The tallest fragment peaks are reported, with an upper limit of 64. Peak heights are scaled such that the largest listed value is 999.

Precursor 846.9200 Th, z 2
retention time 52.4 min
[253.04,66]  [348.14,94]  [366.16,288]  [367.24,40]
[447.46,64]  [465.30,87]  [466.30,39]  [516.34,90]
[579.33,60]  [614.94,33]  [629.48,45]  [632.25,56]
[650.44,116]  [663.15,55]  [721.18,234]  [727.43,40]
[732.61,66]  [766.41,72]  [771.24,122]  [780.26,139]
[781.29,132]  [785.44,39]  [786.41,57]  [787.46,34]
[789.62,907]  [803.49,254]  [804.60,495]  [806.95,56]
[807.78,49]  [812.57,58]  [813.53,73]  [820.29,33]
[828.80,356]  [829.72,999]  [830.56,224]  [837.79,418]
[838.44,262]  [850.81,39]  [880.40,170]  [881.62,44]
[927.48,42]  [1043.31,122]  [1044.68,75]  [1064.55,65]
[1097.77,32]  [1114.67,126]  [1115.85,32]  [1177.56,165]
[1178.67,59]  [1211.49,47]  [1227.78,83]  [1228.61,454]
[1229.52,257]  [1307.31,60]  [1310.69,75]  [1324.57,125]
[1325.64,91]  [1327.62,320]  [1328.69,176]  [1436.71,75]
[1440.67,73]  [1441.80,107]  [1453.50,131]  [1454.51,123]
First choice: DHLVNAYNHLFESK(+6) (99%)
Chemical formula: C70[13C]6H111N21O23
Precursor error: -6.4 ppm
Backbone bonds with an ion: 11 of 13
Species: Mus musculus
What each peak is:
| m/z | ion |
|---|---|
| 253.04 | b2 |
| 348.14 | b3-H2O |
| 366.16 | b3 |
| 367.24 | b3 M+1 |
| 465.30 | b4 |
| 516.34 | y4 |
| 579.33 | b5 |
| 614.94 | y10(2+) |
| 629.48 | y5 |
| 632.25 | b6-H2O |
| 650.44 | b6 |
| 721.18 | y12(2+) |
| 766.41 | y6 |
| 785.44 | a7 |
| 789.62 | y13(2+) |
| 837.79 | parent-H2O(2+) |
| 880.40 | y7 |
| 927.48 | b8 |
| 1064.55 | b9 |
| 1114.67 | y9 |
| 1115.85 | y9 M+1 |
| 1177.56 | b10 |
| 1178.67 | b10 M+1 |
| 1211.49 | y10-NH3 |
| 1228.61 | y10 |
| 1229.52 | y10 M+1 |
| 1310.69 | y11-NH3 |
| 1324.57 | b11 |
| 1325.64 | b11 M+1 |
| 1327.62 | y11 |
| 1328.69 | y11 M+1 |
| 1436.71 | b12-NH3 |
| 1440.67 | y12 |

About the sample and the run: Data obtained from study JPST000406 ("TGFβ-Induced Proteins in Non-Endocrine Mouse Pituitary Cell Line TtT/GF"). The origin of the sample is Mus musculus. Recorded for this sample: strain: TtT/GF; material: cultured cells; silac mix: vehicle (light) and TGFβ (heavy); fraction: fraction 12. Peptides were generated by digestion with trypsin. MS used: LTQ Orbitrap. Fragments were measured at unit resolution, so match them within 0.5 m/z.